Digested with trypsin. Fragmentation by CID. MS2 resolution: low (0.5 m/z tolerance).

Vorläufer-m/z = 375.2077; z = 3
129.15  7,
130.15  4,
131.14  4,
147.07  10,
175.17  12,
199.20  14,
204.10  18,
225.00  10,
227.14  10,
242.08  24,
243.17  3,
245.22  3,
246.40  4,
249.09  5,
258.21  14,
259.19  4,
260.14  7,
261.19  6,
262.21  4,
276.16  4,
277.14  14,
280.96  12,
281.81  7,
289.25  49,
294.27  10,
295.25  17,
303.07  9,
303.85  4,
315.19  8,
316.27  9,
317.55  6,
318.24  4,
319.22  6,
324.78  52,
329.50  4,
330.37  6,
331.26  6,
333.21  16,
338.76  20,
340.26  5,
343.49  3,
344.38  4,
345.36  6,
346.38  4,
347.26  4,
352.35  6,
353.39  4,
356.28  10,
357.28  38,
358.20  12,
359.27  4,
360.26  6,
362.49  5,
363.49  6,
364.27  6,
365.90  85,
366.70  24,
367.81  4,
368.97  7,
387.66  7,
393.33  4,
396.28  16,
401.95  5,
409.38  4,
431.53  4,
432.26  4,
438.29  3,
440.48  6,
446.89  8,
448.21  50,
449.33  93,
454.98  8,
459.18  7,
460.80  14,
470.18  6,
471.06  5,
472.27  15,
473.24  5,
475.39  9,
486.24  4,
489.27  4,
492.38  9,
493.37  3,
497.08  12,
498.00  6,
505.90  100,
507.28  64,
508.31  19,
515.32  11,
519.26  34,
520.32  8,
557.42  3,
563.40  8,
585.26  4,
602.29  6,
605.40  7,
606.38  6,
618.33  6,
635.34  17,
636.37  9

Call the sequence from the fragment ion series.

A neutral mass of 1122.601 Da follows from the precursor at m/z 375.2077 with charge 3+.

Beginning at water plus a proton (19.018), read the y ions from the C-terminus:
y1 147.07: +128.05 = K/Q
y2 204.10: +57.03 = G
y3 333.21: +129.11 = E
y4 448.21: +115.00 = D
y5 519.26: +71.05 = A
From the last y ion to the whole peptide (MH+): 604.35 = a gap that this step does not resolve

b series from the N-terminal end, starting value H+ (1.007):
b2 227.14: +226.13 = a gap consistent with E + P, or L/I + L/I
b3 364.27: +137.13 = H
b4 492.38: +128.11 = K/Q
b5 605.40: +113.02 = L/I

Partial sequence: [226.13]H(K/Q)LADEG(K/Q). Mass does not tell L from I, so L stands for either.

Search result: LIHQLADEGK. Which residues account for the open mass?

The gap of 226.13 is LI, calculated 226.168.
Whole peptide: calculated 1122.603 Da, measured 1122.601.

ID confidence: firm
Peak labels:
y1: 147.07
a2: 199.20
y2: 204.10
b2: 227.14
b5²⁺: 303.07
y3: 333.21
b6²⁺: 338.76
b3: 364.27
b7²⁺: 396.28
y4: 448.21
y8²⁺: 449.33
b8²⁺: 460.80
b4: 492.38
b4 iso1: 493.37
y9²⁺: 505.90
y5: 519.26
y5 iso1: 520.32
b5: 605.40